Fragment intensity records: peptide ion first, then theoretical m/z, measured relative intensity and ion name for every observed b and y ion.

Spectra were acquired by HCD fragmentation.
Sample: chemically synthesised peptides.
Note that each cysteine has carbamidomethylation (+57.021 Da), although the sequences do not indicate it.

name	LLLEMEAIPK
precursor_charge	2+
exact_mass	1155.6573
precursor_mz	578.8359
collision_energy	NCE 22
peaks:
147.113: 6 y1+
227.175: 86 b2+
244.166: 100 y2+
340.259: 15 b3+
357.250: 11 y3+
428.287: 4 y4+
465.752: 22 y8++
469.302: 7 b4+
522.294: 4 y9++
557.329: 9 y5+
600.343: 3 b5+
688.370: 19 y6+
729.385: 4 b6+
800.422: 29 b7+
817.412: 33 y7+
913.506: 40 b8+
930.496: 86 y8+
1043.581: 7 y9+

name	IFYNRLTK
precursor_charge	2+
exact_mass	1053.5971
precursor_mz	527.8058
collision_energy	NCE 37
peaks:
147.113: 11 y1+
248.160: 8 y2+
261.160: 16 b2+
316.198: 1 y5++
347.687: 1 b5++
361.245: 3 y3+
397.730: 8 y6++
424.223: 1 b3+
454.753: 1 b7++
471.264: 21 y7++
517.346: 4 y4+
538.266: 1 b4+
631.389: 24 y5+
694.367: 10 b5+
794.452: 100 y6+
807.451: 2 b6+
908.499: 2 b7+
941.520: 55 y7+

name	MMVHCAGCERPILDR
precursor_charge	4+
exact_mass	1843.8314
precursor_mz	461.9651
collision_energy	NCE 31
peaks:
175.119: 20 y1+
250.111: 1 b4++
263.088: 3 b2+
290.146: 1 y2+
307.187: 2 y5++
330.127: 1 b5++
362.157: 1 b3+
385.238: 3 y6++
403.230: 3 y3+
449.548: 2 y11+++
449.759: 3 y7++
495.235: 100 y12+++
499.216: 1 b4+
516.314: 1 y4+
529.774: 6 y8++
558.285: 33 y9++
571.938: 34 y14+++
593.803: 41 y10++
613.367: 10 y5+
673.819: 94 y11++
742.348: 34 y12++
791.883: 4 y13++

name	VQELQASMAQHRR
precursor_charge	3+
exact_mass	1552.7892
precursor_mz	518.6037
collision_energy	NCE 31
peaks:
175.119: 11 y1+
228.134: 22 b2+
357.177: 5 b3+
443.227: 5 y7++
478.746: 15 y8++
542.775: 18 y9++
599.317: 37 y10++
663.838: 100 y11++
727.868: 29 y12++

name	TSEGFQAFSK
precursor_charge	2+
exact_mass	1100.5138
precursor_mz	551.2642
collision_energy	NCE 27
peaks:
147.113: 11 y1+
189.087: 100 b2+
234.145: 35 y2+
290.658: 1 y5++
318.130: 7 b3+
364.192: 3 y6++
375.151: 6 b4+
381.213: 26 y3+
392.703: 1 y7++
452.250: 37 y4+
457.224: 9 y8++
500.740: 15 y9++
522.219: 3 b5+
580.309: 25 y5+
650.278: 1 b6+
721.315: 2 b7+
727.377: 19 y6+
784.399: 94 y7+
868.384: 1 b8+
913.441: 83 y8+
1000.473: 18 y9+

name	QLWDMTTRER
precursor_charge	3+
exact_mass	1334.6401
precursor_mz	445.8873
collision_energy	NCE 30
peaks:
175.119: 11 y1+
230.635: 1 y3++
242.150: 3 b2+
281.159: 2 y4++
304.162: 2 y2+
331.683: 7 y5++
397.203: 62 y6++
454.716: 71 y7++
547.756: 100 y8++
561.310: 1 y4+
604.298: 12 y9++
662.358: 2 y5+
908.425: 1 y7+

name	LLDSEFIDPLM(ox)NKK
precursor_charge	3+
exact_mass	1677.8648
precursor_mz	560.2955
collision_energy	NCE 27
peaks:
147.113: 2 y1+
227.175: 19 b2+
275.208: 1 y2+
342.202: 4 b3+
373.715: 15 y6++
389.251: 1 y3+
429.234: 1 b4+
431.229: 2 y7++
487.771: 3 y8++
536.286: 1 y4+
558.277: 1 b5+
561.305: 12 y9++
625.826: 5 y10++
649.370: 1 y5+
669.342: 17 y11++
705.345: 4 b6+
726.856: 100 y12++
746.423: 35 y6+
783.398: 31 y13++
861.450: 19 y7+
933.456: 1 b8+
974.534: 9 y8+
1121.602: 3 y9+

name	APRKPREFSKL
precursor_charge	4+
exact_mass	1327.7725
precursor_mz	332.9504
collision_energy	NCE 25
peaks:
132.102: 7 y1+
169.097: 1 b2+
227.150: 1 b4++
236.154: 1 b6+++
260.197: 1 y2+
292.836: 2 y7+++
325.198: 1 b3+
347.229: 1 y3+
353.727: 1 b6++
357.202: 1 b9+++
387.568: 3 y9+++
390.224: 1 y6++
399.900: 5 b10+++
418.248: 1 b7++
419.919: 100 y10+++
438.751: 10 y7++
453.293: 2 b4+
491.783: 3 b8++
494.297: 1 y4+
502.798: 1 y8++
535.299: 7 b9++

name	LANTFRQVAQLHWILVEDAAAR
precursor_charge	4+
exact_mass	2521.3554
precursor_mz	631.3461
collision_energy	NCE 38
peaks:
175.119: 100 y1+
185.128: 51 b2+
252.132: 14 y5++
317.193: 24 y3+
388.230: 68 y4+
503.257: 55 y5+
565.309: 18 b10++
632.300: 48 y6+
690.381: 30 b12++
731.368: 56 y7+
783.420: 30 b13++
783.422: 30 b21+++
803.764: 14 y21+++
831.447: 22 b7+
839.962: 26 b14++
844.452: 71 y8+
957.536: 54 y9+
1112.603: 13 y19++
1129.611: 32 b10+
1143.616: 46 y10+
1242.695: 13 b11+

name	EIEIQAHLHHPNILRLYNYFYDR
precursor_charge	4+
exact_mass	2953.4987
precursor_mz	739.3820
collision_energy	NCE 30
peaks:
175.119: 21 y1+
243.134: 16 b2+
372.177: 11 b3+
453.209: 2 y3+
582.970: 11 y13+++
600.278: 4 y4+
628.657: 10 y14+++
674.343: 14 y15+++
711.862: 4 y10++
712.038: 6 y16+++
757.724: 28 y17+++
768.404: 6 y11++
781.403: 40 y18+++
824.089: 31 y19+++
825.425: 11 y12++
861.784: 38 y20+++
873.952: 100 y13++
877.384: 1 y6+
904.798: 77 y21+++
934.499: 2 b8+
942.481: 36 y14++
942.493: 36 y22+++
1011.011: 39 y15++
1067.553: 20 y16++
1071.558: 4 b9+
1136.082: 4 y17++
1153.531: 2 y8+
1171.601: 4 y18++

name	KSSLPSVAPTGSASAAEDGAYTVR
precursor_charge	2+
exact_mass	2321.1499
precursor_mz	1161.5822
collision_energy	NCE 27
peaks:
175.119: 17 y1+
274.187: 4 y2+
375.235: 7 y3+
416.250: 41 b4+
600.335: 8 b6+
666.357: 74 y6+
699.404: 54 b7+
770.441: 78 b8+
776.866: 8 y16++
781.384: 10 y7+
910.427: 8 y8+
953.961: 40 y20++
981.464: 9 y9+
1052.501: 6 y10+
1097.535: 9 y23++
1139.533: 13 y11+
1183.632: 4 b13+
1210.570: 6 y12+
1270.664: 6 b14+
1341.701: 7 b15+
1354.623: 9 y14+
1455.671: 5 y15+
1541.781: 6 b17+
1552.724: 100 y16+
1623.761: 49 y17+
1656.807: 21 b18+
1906.914: 38 y20+

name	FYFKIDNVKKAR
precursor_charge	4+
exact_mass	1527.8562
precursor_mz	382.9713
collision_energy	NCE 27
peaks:
175.119: 5 y1+
187.629: 1 y3++
246.156: 7 y2+
251.677: 3 y4++
301.211: 3 y5++
311.139: 11 b2+
315.194: 1 y8+++
357.893: 7 y9+++
358.232: 20 y6++
374.251: 24 y3+
406.915: 64 y10+++
415.746: 27 y7++
461.270: 94 y11+++
472.288: 80 y8++
502.346: 19 y4+
536.335: 100 y9++
609.870: 32 y10++
715.457: 6 y6+
830.484: 9 y7+
928.456: 1 b7+
943.568: 6 y8+

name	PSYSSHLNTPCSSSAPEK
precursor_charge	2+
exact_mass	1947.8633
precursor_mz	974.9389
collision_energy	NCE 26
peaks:
373.208: 100 y3+
659.278: 24 b6+
772.362: 46 b7+
801.365: 13 y15++
882.896: 26 y16++
886.405: 31 b8+
901.886: 20 b17++
926.413: 9 y17++
962.425: 79 y9+
987.453: 67 b9+
1063.472: 28 y10+
1177.515: 41 y11+
1290.599: 13 y12+
1427.658: 8 y13+
1576.670: 34 b15+